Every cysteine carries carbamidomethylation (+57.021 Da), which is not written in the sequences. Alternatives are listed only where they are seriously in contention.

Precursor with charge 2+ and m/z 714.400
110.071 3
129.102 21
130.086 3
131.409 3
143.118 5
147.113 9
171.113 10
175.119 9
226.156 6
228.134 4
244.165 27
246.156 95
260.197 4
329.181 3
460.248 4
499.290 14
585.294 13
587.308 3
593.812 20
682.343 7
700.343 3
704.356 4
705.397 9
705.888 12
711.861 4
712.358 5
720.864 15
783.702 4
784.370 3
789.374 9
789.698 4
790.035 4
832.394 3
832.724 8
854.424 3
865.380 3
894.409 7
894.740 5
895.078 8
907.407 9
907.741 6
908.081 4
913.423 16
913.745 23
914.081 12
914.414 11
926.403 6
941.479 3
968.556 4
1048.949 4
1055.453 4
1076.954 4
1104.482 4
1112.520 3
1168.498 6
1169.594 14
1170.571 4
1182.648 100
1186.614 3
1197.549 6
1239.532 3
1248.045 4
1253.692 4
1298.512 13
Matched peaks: y1 = 175.119 | y2 = 246.156 | y4 = 460.248 | y11 = 1186.614 | y11^2+ = 593.812 | b9 = 968.556 | b11 = 1182.648 | b12 = 1253.692 | y11-NH3 = 1169.594 | y11-NH3^2+ = 585.294 | precursor-H2O^2+ = 705.397 | precursor-NH3^2+ = 705.888
Possible identities:
1) KIPGRVSTEVDAR, 0.90
Chemical formula: C60H106N20O20
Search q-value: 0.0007
Precursor neutral mass: 1426.785 Da
Residues whose order the peaks leave open: K1-I2, P3-E9, V10-D11

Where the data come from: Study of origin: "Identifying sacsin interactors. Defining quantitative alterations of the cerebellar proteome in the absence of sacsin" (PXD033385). Organisms in this study: Homo sapiens and Mus musculus. Sample details: strain: C57BL/6; material: cerebellum; genotype: wild type; extract: whole tissue lysate (8 M urea); method: Orbitrap Exploris 480. Digestion enzyme: trypsin. Fragmented using HCD.